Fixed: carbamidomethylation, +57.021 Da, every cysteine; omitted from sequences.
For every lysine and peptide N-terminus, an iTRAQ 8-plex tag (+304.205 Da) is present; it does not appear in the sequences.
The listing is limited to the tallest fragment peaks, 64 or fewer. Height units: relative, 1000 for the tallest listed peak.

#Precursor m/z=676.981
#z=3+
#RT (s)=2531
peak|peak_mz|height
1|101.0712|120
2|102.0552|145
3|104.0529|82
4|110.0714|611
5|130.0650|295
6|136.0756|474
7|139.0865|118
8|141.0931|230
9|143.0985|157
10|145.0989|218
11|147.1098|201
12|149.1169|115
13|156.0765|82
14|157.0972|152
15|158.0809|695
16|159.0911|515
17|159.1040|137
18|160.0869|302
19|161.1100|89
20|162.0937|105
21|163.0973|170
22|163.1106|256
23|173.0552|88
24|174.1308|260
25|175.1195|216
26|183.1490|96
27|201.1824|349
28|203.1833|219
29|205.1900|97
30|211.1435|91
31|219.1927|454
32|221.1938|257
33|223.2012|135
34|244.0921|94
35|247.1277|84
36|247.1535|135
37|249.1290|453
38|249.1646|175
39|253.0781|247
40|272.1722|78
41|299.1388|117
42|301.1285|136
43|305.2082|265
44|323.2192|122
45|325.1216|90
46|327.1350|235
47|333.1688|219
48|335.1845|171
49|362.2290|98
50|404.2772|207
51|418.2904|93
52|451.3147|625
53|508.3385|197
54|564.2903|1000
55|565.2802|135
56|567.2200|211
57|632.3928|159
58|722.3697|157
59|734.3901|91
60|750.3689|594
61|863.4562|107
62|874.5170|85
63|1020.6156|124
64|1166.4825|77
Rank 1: GSDWLGDQDAIHYM[+15.9949]T
Estimated confidence: very low
Ions assigned:
101.0712 → Q immonium
102.0552 → y1-H2O
104.0529 → M immonium
110.0714 → H immonium
136.0756 → Y immonium
159.0911 → W immonium
362.2290 → b1
564.2903 → b3
567.2200 → y4
722.3697 → a4
750.3689 → b4
863.4562 → b5
1166.4825 → y10

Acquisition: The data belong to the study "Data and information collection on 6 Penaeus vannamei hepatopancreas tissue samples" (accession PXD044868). The analysed material came from Penaeus vannamei. Conditions of this sample: material: hepatopancreas; treatment: white spot syndrome virus infection; time: 12 h post infection. The digestion used trypsin. The peptides were measured on Q Exactive HF.